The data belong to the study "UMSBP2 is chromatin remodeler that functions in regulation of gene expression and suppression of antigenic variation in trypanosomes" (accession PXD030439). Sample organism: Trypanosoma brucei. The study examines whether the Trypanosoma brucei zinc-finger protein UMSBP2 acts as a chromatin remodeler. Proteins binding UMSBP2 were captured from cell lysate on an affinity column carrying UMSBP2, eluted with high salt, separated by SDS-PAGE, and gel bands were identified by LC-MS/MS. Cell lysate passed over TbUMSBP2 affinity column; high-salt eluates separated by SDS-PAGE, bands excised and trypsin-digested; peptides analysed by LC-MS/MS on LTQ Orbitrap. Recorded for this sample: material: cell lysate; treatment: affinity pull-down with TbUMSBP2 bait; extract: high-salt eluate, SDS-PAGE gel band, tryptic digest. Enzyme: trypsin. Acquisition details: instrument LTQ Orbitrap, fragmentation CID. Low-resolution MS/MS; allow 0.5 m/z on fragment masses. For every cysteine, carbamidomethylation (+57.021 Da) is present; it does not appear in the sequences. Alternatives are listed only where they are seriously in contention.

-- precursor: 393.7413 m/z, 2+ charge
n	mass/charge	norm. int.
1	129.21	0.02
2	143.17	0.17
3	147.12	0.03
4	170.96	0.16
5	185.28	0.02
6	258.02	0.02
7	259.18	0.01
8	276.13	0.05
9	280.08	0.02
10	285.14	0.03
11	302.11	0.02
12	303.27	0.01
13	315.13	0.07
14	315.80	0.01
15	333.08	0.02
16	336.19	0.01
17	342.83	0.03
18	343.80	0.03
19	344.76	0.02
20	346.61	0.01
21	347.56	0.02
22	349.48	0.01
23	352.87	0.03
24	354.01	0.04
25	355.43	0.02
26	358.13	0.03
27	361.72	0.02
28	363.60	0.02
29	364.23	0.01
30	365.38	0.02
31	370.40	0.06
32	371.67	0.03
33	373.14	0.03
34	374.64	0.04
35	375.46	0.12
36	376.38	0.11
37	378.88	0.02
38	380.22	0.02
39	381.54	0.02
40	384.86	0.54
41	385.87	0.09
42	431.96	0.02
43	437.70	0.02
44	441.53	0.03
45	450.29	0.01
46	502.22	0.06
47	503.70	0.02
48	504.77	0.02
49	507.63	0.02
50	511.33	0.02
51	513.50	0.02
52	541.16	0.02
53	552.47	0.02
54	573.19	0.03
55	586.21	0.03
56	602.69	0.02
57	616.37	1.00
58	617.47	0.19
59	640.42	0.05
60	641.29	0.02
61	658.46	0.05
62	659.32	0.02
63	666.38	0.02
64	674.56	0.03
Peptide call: LGLQVEK
ID confidence: fairly confident, 95%
Monoisotopic mass: 785.4647 Da
Error: +4.2 ppm
Backbone bonds with an ion: 3 of 6
Source protein: Uncharacterized protein (Tb11.01.6710, Q381S8)
Protein positions: 142-148
Order not fixed by the main ion series: L1-G2, L3-V5
What each peak is:
y1: 147.12
y2: 276.13
y5: 616.37
b2: 170.96
b5: 511.33
b6: 640.42
a2: 143.17
prec-H2O++: 384.86
y5 isotope: 617.47
b6 isotope: 641.29